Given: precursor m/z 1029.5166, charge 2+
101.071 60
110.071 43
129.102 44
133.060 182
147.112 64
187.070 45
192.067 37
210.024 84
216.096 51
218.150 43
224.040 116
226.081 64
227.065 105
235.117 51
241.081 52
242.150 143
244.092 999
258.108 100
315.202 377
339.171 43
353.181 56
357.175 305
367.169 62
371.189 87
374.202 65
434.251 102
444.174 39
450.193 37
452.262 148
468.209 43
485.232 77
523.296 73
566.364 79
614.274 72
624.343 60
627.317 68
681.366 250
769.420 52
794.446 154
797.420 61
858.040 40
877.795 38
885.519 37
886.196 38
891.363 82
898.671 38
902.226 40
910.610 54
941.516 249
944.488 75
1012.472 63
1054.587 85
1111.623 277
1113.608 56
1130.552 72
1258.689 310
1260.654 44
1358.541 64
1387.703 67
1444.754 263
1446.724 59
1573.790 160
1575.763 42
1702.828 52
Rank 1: DQLQEGEFGLFLGTAHPAK
Certainty: 99%
Chemical formula: C93H140N24O29; Calculated mass: 2057.0218 Da; Precursor mass error: -1.5 ppm; Share of listed intensity explained: 72%; Bonds covered: 15 of 18; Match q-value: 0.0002; Order taken from the database: D1-Q2, G6-E7, G9-L10
Matched peaks:
101.071 60 imm. Q
110.071 43 imm. H
129.102 44 y1-H2O
133.060 182 unknown
147.112 64 y1
187.070 45 int(EG)
192.067 37 unknown
210.024 84 unknown
216.096 51 a2
218.150 43 y2
224.040 116 unknown
226.081 64 b2-H2O
227.065 105 b2-NH3
235.117 51 int(HP)
241.081 52 unknown
242.150 143 int(QL)
244.092 999 b2
258.108 100 int(QE)
315.202 377 y3
339.171 43 unknown
353.181 56 int(LQE-H2O)
357.175 305 b3
367.169 62 int(GTAH)
371.189 87 int(LQE)
374.202 65 unknown
434.251 102 y4-H2O
444.174 39 int(QEGE)
450.193 37 unknown
452.262 148 y4
468.209 43 b4-NH3
485.232 77 b4
523.296 73 y5
566.364 79 unknown
614.274 72 b5
624.343 60 y6
627.317 68 unknown
681.366 250 y7
769.420 52 unknown
794.446 154 y8
797.420 61 unknown
858.040 40 unknown
877.795 38 unknown
885.519 37 unknown
886.196 38 unknown
891.363 82 unknown
898.671 38 unknown
902.226 40 unknown
910.610 54 unknown
941.516 249 y9
944.488 75 unknown
1012.472 63 unknown
1054.587 85 unknown
1111.623 277 y11
1113.608 56 unknown
1130.552 72 unknown
1258.689 310 y12
1260.654 44 unknown
1358.541 64 unknown
1387.703 67 unknown
1444.754 263 y14
1446.724 59 unknown
1573.790 160 y15
1575.763 42 unknown
1702.828 52 unknown

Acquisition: Proteins were cut into peptides with trypsin. Instrument | Q Exactive HF.